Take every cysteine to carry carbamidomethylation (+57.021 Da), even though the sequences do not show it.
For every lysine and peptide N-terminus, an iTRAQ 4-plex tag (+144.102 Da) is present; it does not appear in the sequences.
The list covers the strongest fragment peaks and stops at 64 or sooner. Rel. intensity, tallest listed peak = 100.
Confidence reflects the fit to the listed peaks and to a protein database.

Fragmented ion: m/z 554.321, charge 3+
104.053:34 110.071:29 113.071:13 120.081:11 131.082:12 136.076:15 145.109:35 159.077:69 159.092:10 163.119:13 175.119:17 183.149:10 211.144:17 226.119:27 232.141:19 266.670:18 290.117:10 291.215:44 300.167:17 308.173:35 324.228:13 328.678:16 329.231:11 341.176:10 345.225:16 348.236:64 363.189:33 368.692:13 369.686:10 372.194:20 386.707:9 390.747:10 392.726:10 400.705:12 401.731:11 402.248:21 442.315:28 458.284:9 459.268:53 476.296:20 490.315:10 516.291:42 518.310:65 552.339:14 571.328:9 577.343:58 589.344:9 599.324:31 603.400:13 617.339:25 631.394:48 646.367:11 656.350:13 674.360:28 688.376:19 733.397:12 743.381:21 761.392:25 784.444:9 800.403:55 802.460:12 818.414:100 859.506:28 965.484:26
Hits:
- YPLLIDPQTQGK: high, 99%
Modifications: only the fixed ones
Molecular formula: C71[13C]6H125N17[15N]2O21
Monoisotopic mass: 1659.9439 Da
Bonds covered: 8 of 11
Measured neutral mass: 1659.941 Da
Stretches of unproven order: P2-L3, I5-D6, P7-Q8
Fragment annotation: 518.310 (b3); 348.236 (y2); 577.343 (y4); 459.268 (y3-NH3); 631.394 (b4); 291.215 (y1); 308.173 (b1); 145.109 (intact tag); 859.506 (b6); 476.296 (y3); 688.376 (y5-NH3); 136.076 (Imm-Y); 552.339 (int(PLLID)); 603.400 (a4); 324.228 (int(PLL)); 802.460 (y6); 401.731 (y6²⁺); 392.726 (y6-H2O²⁺); 490.315 (a3); 458.284 (y3-H2O); 784.444 (y6-H2O)

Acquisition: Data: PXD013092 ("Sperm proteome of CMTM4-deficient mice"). The sample comes from Mus musculus. Sample details: material: sperm; itraq mix: Cmtm4 knockout and wild type. The protease used was trypsin. Recorded on Q Exactive.